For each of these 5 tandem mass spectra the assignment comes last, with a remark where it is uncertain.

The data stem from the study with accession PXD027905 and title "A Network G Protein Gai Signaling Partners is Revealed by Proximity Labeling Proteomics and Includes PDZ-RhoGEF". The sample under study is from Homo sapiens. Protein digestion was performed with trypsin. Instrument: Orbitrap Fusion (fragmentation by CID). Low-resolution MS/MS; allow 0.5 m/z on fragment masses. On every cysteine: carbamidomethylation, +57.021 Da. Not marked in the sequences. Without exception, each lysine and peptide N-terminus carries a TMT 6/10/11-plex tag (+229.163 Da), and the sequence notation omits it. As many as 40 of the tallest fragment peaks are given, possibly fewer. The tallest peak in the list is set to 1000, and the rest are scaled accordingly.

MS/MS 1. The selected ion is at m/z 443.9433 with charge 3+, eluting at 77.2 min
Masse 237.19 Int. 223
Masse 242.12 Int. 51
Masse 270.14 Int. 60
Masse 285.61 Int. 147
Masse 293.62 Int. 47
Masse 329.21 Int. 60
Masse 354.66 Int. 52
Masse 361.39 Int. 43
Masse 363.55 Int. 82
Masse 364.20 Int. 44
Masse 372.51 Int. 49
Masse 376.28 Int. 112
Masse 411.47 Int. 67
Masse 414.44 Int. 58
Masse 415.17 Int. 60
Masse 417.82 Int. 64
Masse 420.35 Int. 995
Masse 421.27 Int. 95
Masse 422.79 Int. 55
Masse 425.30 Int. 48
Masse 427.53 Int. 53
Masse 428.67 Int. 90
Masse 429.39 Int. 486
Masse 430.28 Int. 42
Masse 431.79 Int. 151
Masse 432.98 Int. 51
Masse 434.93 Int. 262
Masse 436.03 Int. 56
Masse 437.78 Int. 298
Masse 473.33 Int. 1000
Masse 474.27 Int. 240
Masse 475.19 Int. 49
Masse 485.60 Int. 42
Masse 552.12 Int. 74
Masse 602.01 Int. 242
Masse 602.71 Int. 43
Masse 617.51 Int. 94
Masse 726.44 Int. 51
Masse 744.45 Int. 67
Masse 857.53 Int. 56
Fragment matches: 376.28 = y1 | 473.33 = y2 | 744.45 = y5 | 726.44 = y5-H2O | 237.19 = y2^2+ or b2^2+ | 420.35 = b6-H2O^2+ or y6-H2O^2+ | 429.39 = y6^2+ or b6^2+ | 474.27 = y2 isotope
Peptide call: DQLATVPK (60%); else TQPTSLPK (15%)

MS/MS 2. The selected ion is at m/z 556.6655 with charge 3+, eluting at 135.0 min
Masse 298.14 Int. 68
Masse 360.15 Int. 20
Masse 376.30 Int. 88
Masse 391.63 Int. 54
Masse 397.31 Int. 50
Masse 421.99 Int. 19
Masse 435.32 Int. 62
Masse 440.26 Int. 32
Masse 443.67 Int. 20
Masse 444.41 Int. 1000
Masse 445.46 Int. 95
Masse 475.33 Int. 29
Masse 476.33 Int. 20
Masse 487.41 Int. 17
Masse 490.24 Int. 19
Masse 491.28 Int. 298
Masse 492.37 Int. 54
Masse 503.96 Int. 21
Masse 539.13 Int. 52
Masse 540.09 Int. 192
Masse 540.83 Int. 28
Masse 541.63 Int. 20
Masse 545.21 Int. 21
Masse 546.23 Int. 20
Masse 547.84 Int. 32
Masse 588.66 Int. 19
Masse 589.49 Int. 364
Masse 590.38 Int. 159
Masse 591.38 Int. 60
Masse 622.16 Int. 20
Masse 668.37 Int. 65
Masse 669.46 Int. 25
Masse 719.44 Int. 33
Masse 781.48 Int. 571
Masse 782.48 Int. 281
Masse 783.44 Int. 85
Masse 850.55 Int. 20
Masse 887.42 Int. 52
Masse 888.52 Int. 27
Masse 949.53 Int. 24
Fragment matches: 376.30 = y1 | 491.28 = y2 | 590.38 = y3 | 719.44 = y4 | 887.42 = y6 | 444.41 = y6^2+ | 668.37 = b4 | 781.48 = b5 | 949.53 = b7 | 475.33 = b7^2+ | 540.09 = b8^2+ | 589.49 = b9^2+ | 435.32 = y6-H2O^2+ | 492.37 = y2 isotope | 591.38 = y3 isotope | 669.46 = b4 isotope | 782.48 = b5 isotope | 888.52 = y6 isotope
Peptide call: MPPLIPAEVDK (99%)

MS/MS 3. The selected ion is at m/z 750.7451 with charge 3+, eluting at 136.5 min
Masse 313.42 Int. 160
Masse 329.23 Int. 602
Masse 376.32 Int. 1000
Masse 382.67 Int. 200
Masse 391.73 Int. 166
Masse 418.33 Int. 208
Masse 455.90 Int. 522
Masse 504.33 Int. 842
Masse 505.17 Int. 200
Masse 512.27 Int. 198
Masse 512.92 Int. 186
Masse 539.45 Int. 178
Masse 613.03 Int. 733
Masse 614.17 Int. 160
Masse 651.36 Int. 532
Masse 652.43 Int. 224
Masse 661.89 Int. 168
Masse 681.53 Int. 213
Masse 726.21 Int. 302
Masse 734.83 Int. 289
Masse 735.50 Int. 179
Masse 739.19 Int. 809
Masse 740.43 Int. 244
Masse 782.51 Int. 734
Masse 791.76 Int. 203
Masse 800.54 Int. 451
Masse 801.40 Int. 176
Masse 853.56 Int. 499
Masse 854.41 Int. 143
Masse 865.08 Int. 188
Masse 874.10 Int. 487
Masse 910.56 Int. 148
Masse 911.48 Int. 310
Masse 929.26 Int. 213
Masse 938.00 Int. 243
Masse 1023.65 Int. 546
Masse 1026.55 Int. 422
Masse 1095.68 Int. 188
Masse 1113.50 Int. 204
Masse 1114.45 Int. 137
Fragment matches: 376.32 = y1 | 504.33 = y2 | 651.36 = y3 | 911.48 = y5 | 1026.55 = y6 | 1113.50 = y7 | 329.23 = b1 | 539.45 = b3 | 681.53 = b5 | 853.56 = b7 | 910.56 = b8 | 455.90 = b8^2+ | 1023.65 = b9 | 512.27 = b9^2+ | 613.03 = b11^2+ | 800.54 = b14^2+ | 874.10 = b15^2+ | 938.00 = b16^2+ | 865.08 = b15-H2O^2+ | 929.26 = b16-H2O^2+ | 391.73 = y4^2+ or b6^2+ | 734.83 = y11^2+ or b13^2+ | 782.51 = b6 or y4 | 505.17 = y2 isotope | 652.43 = y3 isotope | 854.41 = b7 isotope | 1114.45 = y7 isotope
Peptide call: VPLAATAGLNSDEMFQK (99%)

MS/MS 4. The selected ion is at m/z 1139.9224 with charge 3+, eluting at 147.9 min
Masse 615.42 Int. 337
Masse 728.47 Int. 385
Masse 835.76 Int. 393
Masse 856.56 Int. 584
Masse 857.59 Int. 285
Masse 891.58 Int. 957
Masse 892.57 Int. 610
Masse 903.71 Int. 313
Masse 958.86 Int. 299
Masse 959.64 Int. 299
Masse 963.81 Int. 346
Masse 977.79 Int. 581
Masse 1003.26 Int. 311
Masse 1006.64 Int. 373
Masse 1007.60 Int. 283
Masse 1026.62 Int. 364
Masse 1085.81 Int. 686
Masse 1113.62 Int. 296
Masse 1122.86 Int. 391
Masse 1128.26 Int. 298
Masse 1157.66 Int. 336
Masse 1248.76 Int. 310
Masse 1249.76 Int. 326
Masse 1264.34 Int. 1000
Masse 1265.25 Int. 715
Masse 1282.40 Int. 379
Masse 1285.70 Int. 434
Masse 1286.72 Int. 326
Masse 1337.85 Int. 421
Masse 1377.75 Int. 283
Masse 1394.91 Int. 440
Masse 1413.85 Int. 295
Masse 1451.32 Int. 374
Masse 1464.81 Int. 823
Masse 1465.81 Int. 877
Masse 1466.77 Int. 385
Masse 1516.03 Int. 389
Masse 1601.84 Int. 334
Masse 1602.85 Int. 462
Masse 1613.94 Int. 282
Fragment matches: 891.58 = y7 | 1006.64 = y8 | 1248.76 = y10 | 1377.75 = y11 | 1464.81 = y12 | 1601.84 = y13 | 903.71 = y15^2+ | 1003.26 = y17^2+ | 615.42 = b3 | 728.47 = b4 | 856.56 = b5 | 1157.66 = b8 | 1285.70 = b9 | 1413.85 = b10 | 835.76 = b13^2+ | 977.79 = b15^2+ | 1085.81 = b17^2+ | 1264.34 = b20^2+ | 1337.85 = b21^2+ | 1026.62 = b7-H2O | 958.86 = y16-H2O^2+ or y16-NH3^2+ | 857.59 = b5 isotope | 892.57 = y7 isotope | 1007.60 = y8 isotope | 1286.72 = b9 isotope
Peptide call: EQQLQSTLQQAQGFHSEIEDFLLELTR (99%)

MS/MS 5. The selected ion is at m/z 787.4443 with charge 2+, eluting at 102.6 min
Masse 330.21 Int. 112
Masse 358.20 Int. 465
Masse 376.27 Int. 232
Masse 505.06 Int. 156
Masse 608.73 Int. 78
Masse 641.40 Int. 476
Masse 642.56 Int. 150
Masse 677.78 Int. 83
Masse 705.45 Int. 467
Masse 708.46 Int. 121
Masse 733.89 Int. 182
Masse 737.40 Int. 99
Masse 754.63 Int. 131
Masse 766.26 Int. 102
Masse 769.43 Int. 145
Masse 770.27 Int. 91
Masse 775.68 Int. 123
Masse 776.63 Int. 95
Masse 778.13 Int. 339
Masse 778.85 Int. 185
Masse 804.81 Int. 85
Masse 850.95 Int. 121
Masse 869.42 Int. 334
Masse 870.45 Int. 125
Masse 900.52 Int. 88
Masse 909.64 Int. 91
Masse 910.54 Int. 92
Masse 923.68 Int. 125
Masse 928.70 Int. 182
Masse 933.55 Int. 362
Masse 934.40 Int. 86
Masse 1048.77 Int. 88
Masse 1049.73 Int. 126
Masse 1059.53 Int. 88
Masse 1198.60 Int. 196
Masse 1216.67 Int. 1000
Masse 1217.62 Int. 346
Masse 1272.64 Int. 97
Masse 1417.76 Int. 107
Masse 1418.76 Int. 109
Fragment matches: 376.27 = y1 | 705.45 = y4 | 933.55 = y6 | 1048.77 = y7 | 1216.67 = y9 | 608.73 = y9^2+ | 358.20 = b1 | 641.40 = b4 | 869.42 = b6 | 1198.60 = b9 | 737.40 = b5-NH3 | 330.21 = a1 | 778.13 = precursor-H2O^2+ | 642.56 = b4 isotope | 870.45 = b6 isotope | 934.40 = y6 isotope | 1217.62 = y9 isotope
Peptide call: QPADLDSLEK (99%)